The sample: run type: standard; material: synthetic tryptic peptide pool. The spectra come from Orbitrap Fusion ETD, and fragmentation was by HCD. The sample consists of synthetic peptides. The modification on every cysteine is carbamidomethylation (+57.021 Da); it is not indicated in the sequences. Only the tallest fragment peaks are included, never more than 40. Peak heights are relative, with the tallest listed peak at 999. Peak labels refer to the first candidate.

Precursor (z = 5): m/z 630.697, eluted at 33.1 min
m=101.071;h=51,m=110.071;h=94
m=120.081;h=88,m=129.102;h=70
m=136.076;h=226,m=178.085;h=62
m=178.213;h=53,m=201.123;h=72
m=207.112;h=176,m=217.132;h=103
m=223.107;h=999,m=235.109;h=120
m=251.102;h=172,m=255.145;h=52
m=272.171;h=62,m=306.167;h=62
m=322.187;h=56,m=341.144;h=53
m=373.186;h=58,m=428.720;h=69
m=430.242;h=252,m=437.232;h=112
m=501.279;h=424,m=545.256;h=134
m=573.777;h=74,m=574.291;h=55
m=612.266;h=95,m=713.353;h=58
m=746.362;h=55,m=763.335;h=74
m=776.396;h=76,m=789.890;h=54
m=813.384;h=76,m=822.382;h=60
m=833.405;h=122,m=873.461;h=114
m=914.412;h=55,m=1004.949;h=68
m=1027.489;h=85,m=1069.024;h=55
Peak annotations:
ion	m/z
imm. Q	101.07
imm. H	110.07
imm. F	120.08
imm. Y	136.08
internal-SL	201.12
y4-NH3++	207.11
a2	223.11
internal-SF	235.11
b2	251.10
y2-NH3	255.15
y2	272.17
y6-H2O++	306.17
internal-PFQ	373.19
y8-NH3++	428.72
y4	430.24
y8++	437.23
y5	501.28
y7	776.40
y15++	789.89
y16++	833.41
y8	873.46
y21++	1069.02
ID: SYSFMPHYPSSSLSSGHVHSTPFQAGTPR
Probability: 0.90
Mods: none | Explained intensity: 73% | Cleavages seen: 9 of 28 | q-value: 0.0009 | Observed mass: 3148.449 Da | Residues the ladder does not order: S1-Y2, S3-Y8, P9-L13, S15-T21, F23-Q24, G26-T27, P28-R29